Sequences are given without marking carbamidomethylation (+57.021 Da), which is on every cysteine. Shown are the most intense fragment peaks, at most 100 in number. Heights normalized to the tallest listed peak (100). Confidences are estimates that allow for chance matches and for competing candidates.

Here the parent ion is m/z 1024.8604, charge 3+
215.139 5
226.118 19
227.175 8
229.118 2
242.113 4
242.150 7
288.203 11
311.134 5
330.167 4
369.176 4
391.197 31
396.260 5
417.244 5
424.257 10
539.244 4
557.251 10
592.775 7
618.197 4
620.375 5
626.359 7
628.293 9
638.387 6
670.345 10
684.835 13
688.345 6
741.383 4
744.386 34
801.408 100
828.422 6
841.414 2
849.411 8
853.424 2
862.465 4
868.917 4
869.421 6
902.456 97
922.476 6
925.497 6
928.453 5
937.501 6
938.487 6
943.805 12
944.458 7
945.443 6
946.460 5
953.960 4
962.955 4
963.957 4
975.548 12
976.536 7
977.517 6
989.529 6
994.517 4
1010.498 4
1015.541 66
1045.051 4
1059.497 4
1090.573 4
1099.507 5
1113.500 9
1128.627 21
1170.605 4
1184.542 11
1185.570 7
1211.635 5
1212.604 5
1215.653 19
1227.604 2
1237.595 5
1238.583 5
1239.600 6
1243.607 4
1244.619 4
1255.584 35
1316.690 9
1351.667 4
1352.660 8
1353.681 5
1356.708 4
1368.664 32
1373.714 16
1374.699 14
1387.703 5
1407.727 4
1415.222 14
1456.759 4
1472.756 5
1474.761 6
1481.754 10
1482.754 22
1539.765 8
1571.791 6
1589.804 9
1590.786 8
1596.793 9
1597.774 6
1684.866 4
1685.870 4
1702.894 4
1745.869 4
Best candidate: GPGLTLCAKGCAAILDTGTSLITGPTEEIR - very likely, 90%
Modifications: only the fixed ones
Precursor error: -1.2 ppm
Neutral mass: 3071.559 Da
Order taken from the database: G1-L4, T5-I14, P25-E27, I29-R30
Fragment annotation:
  215.139 int. LT
  227.175 int. IL
  229.118 int. LD
  288.203 y2
  330.167 int. LDT
  417.244 y3
  744.386 y6
  801.408 y7
  841.414 b17-H2O 2+
  902.456 y8
  937.501 b10-H2O
  938.487 b10-NH3
  1015.541 y9
  1128.627 y10
  1215.653 y11
  1239.600 b13-H2O
  1316.690 y12
  1352.660 b14-H2O
  1353.681 b14-NH3
  1356.708 y13-NH3
  1373.714 y13
  1374.699 y26 2+
  1456.759 y14-H2O
  1474.761 y14
  1571.791 y15-H2O
  1589.804 y15
  1684.866 y16-H2O
  1685.870 y16-NH3
  1702.894 y16

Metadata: The sample material stems from Homo sapiens. Sample details: material: lung tissue; clinical group: lung adenocarcinoma tumor; method: nanoLC-MS/MS, Q Exactive Plus, data-dependent, label-free. The fragmentation method was HCD.